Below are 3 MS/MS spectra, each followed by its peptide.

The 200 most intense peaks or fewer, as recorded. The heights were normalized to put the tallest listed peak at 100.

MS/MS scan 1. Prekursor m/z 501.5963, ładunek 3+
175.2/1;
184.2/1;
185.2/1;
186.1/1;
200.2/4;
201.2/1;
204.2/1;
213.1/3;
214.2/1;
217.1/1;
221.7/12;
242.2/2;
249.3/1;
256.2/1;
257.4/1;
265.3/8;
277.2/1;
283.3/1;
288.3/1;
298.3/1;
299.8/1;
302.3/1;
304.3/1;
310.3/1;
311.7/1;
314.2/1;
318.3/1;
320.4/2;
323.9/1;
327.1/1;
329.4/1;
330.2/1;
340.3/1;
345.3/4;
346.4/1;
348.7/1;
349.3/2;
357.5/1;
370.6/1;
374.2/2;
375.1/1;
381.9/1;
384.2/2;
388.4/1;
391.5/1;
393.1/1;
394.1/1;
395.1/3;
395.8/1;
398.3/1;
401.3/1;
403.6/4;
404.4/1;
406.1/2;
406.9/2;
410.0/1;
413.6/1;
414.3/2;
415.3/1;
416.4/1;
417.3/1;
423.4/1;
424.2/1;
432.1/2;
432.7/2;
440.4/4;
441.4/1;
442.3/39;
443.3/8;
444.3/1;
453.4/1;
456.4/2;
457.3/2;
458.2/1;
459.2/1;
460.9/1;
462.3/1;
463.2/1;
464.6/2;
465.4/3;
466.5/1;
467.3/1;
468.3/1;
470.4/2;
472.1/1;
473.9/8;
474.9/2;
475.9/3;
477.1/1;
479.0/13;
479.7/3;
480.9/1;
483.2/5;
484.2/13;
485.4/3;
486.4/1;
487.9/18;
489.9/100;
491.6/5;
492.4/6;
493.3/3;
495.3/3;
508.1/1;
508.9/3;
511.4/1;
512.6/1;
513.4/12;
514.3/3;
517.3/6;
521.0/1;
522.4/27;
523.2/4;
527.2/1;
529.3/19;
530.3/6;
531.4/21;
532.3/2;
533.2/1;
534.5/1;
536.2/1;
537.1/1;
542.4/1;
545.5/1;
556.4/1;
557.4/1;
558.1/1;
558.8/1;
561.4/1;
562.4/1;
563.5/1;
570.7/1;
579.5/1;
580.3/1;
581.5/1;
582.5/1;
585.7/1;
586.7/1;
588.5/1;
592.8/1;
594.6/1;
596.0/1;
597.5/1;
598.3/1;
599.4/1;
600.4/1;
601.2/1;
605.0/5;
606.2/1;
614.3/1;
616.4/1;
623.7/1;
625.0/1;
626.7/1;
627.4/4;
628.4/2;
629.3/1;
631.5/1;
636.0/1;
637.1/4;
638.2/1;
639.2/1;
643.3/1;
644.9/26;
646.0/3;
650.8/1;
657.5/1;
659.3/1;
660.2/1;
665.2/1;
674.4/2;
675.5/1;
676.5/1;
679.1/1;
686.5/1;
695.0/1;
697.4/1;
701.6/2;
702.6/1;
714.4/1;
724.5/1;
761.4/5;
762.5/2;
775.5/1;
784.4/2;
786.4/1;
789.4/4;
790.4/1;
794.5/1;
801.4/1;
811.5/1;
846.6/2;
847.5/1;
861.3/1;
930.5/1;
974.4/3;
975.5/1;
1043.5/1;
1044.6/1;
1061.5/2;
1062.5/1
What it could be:
  LYHFLDGQSPGIR: near certain
Elemental formula: C69H103N19O19 | Error: -0.5 ppm | Matched intensity: 32% | Bond coverage: 5 of 12
Assignments: 442.3 -> y4; 522.4 -> b9-H2O++; 531.4 -> b9++; 529.3 -> y5; 487.9 -> b8++; 479.0 -> b8-H2O++; 221.7 -> y4++; 443.3 -> y4 isotope; 265.3 -> y5++; 530.3 -> y5 isotope; 345.3 -> y3; 789.4 -> b6; 974.4 -> b8; 1061.5 -> b9; 846.6 -> b7; 790.4 -> b6 isotope; 1062.5 -> b9 isotope; 975.5 -> b8 isotope; 847.5 -> b7 isotope

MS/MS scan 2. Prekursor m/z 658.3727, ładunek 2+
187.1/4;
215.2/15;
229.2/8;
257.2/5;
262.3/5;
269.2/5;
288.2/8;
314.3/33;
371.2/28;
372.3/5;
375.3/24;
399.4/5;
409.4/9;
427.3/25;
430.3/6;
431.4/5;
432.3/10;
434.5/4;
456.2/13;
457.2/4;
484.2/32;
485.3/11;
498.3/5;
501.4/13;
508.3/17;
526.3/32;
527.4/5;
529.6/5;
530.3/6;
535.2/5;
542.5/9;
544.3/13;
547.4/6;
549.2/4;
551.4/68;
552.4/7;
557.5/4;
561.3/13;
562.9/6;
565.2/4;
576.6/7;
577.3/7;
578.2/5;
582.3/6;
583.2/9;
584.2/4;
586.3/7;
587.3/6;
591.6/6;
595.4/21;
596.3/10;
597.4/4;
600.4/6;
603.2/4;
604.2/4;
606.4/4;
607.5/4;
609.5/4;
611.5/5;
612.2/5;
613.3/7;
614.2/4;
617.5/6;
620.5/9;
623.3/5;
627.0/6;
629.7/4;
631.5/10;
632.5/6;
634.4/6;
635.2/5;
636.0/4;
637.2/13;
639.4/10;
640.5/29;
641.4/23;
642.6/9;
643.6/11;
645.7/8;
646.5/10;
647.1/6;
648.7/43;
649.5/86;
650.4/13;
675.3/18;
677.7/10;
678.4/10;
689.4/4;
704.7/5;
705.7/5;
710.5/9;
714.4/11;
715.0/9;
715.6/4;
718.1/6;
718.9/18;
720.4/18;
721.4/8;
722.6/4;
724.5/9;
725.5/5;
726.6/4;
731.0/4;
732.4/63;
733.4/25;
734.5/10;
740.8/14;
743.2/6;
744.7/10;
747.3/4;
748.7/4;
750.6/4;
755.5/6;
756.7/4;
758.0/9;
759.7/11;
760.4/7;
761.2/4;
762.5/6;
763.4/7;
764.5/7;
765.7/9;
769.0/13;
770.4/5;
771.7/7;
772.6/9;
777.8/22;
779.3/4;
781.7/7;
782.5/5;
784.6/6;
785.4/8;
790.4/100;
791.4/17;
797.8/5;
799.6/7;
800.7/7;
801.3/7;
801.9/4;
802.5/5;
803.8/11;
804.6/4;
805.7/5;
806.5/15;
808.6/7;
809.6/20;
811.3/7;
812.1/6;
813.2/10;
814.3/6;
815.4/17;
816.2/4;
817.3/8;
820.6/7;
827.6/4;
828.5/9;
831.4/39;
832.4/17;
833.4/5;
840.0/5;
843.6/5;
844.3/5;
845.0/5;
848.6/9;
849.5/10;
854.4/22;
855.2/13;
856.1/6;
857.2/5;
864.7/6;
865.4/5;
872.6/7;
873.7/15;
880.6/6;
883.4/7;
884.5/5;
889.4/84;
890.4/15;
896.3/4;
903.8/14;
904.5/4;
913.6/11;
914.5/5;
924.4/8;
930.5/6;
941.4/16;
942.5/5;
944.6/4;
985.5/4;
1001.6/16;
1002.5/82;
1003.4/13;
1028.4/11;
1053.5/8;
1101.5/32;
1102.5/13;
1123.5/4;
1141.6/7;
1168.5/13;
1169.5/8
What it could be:
  TLVLVDNWSIR: near certain
Elemental formula: C60H98N16O17 | Error: +1.0 ppm | Matched intensity: 34% | Bond coverage: 9 of 10 | Organism: Magallana gigas
Assignments: 790.4 -> y6; 649.5 -> parent-H2O++; 889.4 -> y7; 1002.5 -> y8; 551.4 -> y9++; 314.3 -> b3; 1101.5 -> y9; 526.3 -> b5; 427.3 -> b4; 375.3 -> y3; 675.3 -> y5; 508.3 -> b5-H2O; 791.4 -> y6 isotope; 941.4 -> b8; 890.4 -> y7 isotope; 215.2 -> b2; 1003.4 -> y8 isotope; 1102.5 -> y9 isotope; 561.3 -> y4; 544.3 -> y4-NH3; 1028.4 -> b9; 288.2 -> y2; 924.4 -> b8-NH3; 1141.6 -> b10; 755.5 -> b7; 623.3 -> b6-H2O; 942.5 -> b8 isotope; 527.4 -> b5 isotope; 187.1 -> a2; 1123.5 -> b10-H2O; 985.5 -> y8-NH3

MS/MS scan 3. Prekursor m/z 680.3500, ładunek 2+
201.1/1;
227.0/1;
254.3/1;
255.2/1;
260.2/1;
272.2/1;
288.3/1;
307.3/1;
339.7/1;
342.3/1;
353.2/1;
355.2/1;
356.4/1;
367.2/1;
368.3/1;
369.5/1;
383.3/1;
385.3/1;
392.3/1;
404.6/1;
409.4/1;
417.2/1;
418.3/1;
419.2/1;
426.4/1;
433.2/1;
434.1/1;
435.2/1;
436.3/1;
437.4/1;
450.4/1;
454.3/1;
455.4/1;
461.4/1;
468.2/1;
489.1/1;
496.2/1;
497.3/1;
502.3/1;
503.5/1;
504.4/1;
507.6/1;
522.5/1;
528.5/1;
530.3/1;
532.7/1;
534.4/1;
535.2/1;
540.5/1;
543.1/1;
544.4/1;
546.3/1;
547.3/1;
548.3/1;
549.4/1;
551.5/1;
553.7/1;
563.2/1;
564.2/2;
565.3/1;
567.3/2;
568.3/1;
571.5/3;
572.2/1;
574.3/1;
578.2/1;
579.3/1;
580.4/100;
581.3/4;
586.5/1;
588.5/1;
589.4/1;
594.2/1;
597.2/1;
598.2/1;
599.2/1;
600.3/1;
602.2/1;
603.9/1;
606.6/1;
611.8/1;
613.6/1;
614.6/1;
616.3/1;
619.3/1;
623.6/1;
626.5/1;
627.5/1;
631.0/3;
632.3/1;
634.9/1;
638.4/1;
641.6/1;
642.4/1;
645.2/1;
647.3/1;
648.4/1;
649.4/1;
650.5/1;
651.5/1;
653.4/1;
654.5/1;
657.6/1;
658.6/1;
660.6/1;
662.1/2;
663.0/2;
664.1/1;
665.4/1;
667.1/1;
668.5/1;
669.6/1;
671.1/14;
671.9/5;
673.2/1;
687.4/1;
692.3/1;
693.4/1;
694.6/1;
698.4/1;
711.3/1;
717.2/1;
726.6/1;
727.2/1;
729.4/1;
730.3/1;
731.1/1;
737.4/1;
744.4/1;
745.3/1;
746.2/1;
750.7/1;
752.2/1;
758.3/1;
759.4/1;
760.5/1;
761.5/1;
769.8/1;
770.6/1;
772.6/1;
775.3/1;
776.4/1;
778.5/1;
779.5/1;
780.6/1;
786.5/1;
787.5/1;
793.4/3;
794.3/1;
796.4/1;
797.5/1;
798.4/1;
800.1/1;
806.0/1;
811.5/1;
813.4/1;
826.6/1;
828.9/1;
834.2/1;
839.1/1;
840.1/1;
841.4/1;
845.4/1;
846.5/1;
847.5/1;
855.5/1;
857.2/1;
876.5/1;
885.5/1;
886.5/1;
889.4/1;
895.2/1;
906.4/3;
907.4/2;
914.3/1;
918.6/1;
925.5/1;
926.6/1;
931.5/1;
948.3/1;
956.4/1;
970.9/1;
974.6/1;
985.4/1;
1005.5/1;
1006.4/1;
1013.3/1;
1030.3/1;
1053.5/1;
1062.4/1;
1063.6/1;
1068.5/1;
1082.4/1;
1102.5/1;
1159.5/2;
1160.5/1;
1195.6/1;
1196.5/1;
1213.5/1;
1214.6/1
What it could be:
  VTPGVLTQEQC(cam)K: very likely
Elemental formula: C57H98N16O20S | Error: -0.7 ppm | Matched intensity: 69% | Bond coverage: 4 of 11
Assignments: 580.4 -> y10++; 671.1 -> parent-H2O++; 793.4 -> y6; 906.4 -> y7; 571.5 -> y10-H2O++; 631.0 -> y11++; 1159.5 -> y10; 907.4 -> y7 isotope; 1160.5 -> y10 isotope; 794.3 -> y6 isotope

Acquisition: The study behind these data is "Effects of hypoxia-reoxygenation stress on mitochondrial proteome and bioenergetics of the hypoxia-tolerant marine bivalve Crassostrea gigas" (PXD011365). Sample origin: Magallana gigas. Protein digestion was performed with trypsin. Expect fragment mass errors of up to 0.5 m/z.